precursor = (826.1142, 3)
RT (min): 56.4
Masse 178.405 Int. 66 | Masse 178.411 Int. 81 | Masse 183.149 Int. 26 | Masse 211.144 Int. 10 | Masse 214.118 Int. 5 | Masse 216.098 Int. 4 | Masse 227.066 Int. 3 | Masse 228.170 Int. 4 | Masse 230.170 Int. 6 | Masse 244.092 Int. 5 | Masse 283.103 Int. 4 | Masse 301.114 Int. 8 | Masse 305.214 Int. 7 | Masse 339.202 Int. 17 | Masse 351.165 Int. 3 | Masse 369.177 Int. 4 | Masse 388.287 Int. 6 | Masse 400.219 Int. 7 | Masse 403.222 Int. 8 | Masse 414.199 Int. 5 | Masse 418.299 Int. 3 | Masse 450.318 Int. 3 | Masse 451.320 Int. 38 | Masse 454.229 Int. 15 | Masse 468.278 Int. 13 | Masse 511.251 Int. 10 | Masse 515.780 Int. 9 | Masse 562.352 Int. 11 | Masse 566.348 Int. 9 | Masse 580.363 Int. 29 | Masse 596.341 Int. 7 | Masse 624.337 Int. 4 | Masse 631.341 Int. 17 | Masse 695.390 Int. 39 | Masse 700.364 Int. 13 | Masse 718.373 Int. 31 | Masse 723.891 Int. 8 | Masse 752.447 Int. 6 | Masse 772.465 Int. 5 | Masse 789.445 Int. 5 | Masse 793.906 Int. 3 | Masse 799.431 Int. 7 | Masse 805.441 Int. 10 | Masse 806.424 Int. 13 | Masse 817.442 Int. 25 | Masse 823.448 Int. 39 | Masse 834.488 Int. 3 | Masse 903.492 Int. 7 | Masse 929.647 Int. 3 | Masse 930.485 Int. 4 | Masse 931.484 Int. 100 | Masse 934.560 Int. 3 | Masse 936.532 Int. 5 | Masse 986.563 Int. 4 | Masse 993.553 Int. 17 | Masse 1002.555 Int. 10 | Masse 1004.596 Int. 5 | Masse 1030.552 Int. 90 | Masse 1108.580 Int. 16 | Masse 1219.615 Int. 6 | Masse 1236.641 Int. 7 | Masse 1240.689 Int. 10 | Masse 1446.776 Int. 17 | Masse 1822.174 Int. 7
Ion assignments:
mz,ion
183.149,int PI-CO
211.144,int PI
214.118,int VN
216.098,int QD-CO
244.092,int QD
301.114,int QDG
305.214,intact tag
339.202,int PIQ
400.219,int SVNV
403.222,y4-H2O++
414.199,int IQDG
451.320,y1
454.229,int PIQD
468.278,b1
511.251,int PIQDG
562.352,y2-H2O
580.363,y2
624.337,int PIQDGI
631.341,b2
695.390,y3
700.364,b3-H2O
718.373,b3
723.891,y10++
789.445,a4
799.431,b4-H2O
805.441,y4-H2O
806.424,y4-NH3
817.442,b4
823.448,y4
903.492,a5
931.484,b5
936.532,y5
993.553,y6
1002.555,a6
1030.552,b6
1108.580,y7
1219.615,y8-NH3
1236.641,y8
1240.689,b8
1446.776,y10
Best candidate: [+304.2071]-YYSVNVPIQDGIQDEK[+304.2071]
How sure: very strong
Elemental formula: C99[13C]14H176N22[15N]4O35
Theoretical neutral mass: 2475.3143 Da
Precursor error: +2.6 ppm
Share of listed intensity explained: 74%
Bonds covered: 14 of 15
Protein match: Histone deacetylase 8 (HDAC8, Q9BY41)
Position in protein: 224-239
Protein's organism: Homo sapiens

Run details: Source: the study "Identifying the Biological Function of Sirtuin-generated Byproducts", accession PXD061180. The sample is from Homo sapiens. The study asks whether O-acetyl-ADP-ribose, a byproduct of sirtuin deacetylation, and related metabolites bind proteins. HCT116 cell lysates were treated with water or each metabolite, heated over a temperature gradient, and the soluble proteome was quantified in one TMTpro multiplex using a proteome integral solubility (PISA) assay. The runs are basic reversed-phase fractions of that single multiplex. Recorded for this sample: strain: HCT116; material: cell lysate; extract: soluble fraction after 48-58 °C heat gradient; multiplexed treatments: water control, O-acetyl-ADP-ribose, ADP-ribose, nicotinamide, NAD, AMP (1 mM each). Proteins were digested with trypsin. Which instrument and fragmentation? Orbitrap Fusion Lumos and HCD.